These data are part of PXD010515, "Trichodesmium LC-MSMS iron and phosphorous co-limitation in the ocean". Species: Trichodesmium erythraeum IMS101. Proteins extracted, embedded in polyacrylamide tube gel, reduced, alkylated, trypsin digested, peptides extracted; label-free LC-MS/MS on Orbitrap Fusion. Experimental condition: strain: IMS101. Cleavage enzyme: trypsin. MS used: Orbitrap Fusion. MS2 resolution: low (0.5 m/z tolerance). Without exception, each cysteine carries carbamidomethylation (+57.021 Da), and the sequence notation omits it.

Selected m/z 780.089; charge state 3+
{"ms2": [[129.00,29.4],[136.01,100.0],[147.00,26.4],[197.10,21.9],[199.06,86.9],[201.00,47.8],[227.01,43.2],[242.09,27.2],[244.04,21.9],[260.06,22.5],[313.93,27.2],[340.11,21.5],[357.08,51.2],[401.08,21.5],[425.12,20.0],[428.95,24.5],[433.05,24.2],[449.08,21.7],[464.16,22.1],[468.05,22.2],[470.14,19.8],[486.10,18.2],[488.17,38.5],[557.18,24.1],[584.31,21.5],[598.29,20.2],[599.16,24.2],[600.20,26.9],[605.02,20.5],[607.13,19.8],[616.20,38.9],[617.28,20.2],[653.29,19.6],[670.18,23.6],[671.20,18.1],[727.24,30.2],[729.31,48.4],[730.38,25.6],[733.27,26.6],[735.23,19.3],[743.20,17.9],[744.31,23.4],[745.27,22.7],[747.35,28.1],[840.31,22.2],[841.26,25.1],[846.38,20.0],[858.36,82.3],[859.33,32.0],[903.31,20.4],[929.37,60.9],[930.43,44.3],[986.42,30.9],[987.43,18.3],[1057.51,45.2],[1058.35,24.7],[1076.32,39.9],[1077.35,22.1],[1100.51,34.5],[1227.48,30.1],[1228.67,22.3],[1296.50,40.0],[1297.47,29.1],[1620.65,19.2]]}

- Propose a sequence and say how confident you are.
  KLLSAYGIDDYGLAELQDILK
Probability: 99%

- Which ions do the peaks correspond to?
  129.00 y1-H2O, 136.01 immonium Y, 147.00 y1, 242.09 b2, 260.06 y2, 425.12 b4-NH3, 470.14 y4-H2O, 488.17 y4, 598.29 y5-H2O, 599.16 y5-NH3, 616.20 y5, 617.28 y5 M+1, 729.31 y6, 730.38 y6 M+1, 733.27 b7, 747.35 y13++, 840.31 y7-H2O, 841.26 y7-NH3, 846.38 b8, 858.36 y7, 859.33 y7 M+1, 929.37 y8, 930.43 y8 M+1, 1076.32 b10, 1077.35 b10 M+1, 1296.50 b12, 1297.47 b12 M+1

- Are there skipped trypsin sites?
  Missed cleavages: 1; C-terminal to K1.

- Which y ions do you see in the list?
  y1, y2, y4, y5, y6, y7, y8 and y13.